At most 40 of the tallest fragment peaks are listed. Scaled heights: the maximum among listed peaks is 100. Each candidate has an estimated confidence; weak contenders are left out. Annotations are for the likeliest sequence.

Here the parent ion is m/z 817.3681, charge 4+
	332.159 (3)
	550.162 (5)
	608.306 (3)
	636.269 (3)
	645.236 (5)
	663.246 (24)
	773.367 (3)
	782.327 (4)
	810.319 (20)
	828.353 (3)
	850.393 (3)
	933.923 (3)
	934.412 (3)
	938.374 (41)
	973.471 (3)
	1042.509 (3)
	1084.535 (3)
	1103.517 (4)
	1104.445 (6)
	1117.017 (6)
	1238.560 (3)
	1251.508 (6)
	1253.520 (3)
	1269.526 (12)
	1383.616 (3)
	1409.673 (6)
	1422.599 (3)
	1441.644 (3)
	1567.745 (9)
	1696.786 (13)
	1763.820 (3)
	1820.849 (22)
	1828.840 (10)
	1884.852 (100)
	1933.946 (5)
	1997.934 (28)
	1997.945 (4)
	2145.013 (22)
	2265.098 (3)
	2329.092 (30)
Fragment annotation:
332.16 → PSF internal
550.16 → b4
608.31 → y5
645.24 → b5-H2O
663.25 → b5
782.33 → a6
810.32 → b6
933.92 → y17-H2O²⁺
934.41 → y17-NH3²⁺
938.37 → b7
973.47 → y8
1104.45 → b9-H2O
1251.51 → b10-H2O
1269.53 → b10
1409.67 → y12
1422.60 → b12-NH3
1567.75 → y14
1696.79 → y15
1763.82 → y16-CH4SO
1820.85 → y17-CH4SO
1884.85 → y17
1933.95 → y18-CH4SO
1997.93 → y18
2145.01 → y19
2265.10 → y21-CH4SO
2329.09 → y21
Assignment: C(+119.00)PETLFQPSFIGMESAGIHETTYNSIM(+15.99)K
Confidence in the match: doubtful, 35%
Observed mass: 3265.443 Da

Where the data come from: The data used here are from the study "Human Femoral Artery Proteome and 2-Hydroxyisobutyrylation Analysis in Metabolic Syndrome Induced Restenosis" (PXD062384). Derived from Homo sapiens. Proteolysis was carried out with trypsin. Spectra were acquired on timsTOF Pro. The software merged each recognised isotope cluster into one peak at charge 1.